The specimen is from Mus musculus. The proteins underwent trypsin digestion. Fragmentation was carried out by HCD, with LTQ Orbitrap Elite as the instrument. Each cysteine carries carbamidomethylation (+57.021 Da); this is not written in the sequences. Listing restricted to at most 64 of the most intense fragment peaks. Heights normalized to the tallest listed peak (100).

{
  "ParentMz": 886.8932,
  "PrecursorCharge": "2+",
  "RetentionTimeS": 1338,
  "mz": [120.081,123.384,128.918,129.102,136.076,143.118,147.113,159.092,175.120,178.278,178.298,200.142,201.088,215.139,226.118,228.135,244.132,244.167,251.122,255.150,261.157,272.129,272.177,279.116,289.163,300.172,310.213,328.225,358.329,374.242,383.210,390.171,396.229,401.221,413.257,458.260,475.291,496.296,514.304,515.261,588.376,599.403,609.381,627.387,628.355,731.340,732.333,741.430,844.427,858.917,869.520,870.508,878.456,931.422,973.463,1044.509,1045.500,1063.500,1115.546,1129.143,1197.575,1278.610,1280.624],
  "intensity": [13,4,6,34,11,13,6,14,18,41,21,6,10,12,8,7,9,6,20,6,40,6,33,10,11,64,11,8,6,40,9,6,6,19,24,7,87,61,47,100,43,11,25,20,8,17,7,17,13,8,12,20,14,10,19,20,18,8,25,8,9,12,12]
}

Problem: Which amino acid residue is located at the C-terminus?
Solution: Arginine, written R.

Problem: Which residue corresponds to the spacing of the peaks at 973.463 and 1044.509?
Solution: Between the peaks lies a gap of 71.046, matching alanine (A), for which the residue mass is 71.037.

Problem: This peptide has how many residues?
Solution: 15 residues in total.

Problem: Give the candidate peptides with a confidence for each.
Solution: MFSEYAAEITDPENR
Conf.: 0.99

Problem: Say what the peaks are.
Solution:
- imm F, 120.081
- imm Y, 136.076
- y1, 175.120
- a2, 251.122
- int(AAE), 272.129
- b2, 279.116
- y2, 289.163
- y4, 515.261
- y6, 731.340
- y7, 844.427
- y8, 973.463
- y9, 1044.509
- y10, 1115.546
- y11, 1278.610

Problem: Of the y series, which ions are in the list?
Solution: y1, y2, y4, y6, y7, y8, y9, y10 and y11.